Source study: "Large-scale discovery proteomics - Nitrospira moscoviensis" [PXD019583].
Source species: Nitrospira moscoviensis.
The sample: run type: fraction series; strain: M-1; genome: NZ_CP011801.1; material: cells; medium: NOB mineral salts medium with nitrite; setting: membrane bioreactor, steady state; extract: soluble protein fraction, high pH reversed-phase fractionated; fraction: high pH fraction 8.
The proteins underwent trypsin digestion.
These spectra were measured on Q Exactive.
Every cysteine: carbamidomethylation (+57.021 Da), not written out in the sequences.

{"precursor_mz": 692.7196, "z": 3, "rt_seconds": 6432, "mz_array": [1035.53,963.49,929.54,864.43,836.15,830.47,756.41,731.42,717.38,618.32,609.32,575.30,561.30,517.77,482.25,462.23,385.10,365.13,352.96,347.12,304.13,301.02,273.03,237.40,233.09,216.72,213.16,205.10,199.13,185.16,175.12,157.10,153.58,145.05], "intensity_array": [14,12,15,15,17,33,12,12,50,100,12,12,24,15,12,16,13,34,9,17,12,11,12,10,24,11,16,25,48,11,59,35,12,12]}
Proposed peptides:
1. TMAFTQALVALVLVGVATDR (confidence 0.99)
Mods: none
Calculated mass: 2075.1449 Da
Intensity explained: 60%
Precursor neutral mass: 2075.137 Da
Matched peaks:
mz,ion
157.10,int(VG)
175.12,y1
185.16,int(LV-CO)
205.10,a2
213.16,int(LV)
233.09,b2
304.13,b3
462.23,y4
561.30,y5
618.32,y6
717.38,y7
830.47,y8
864.43,b8
929.54,y9
963.49,b9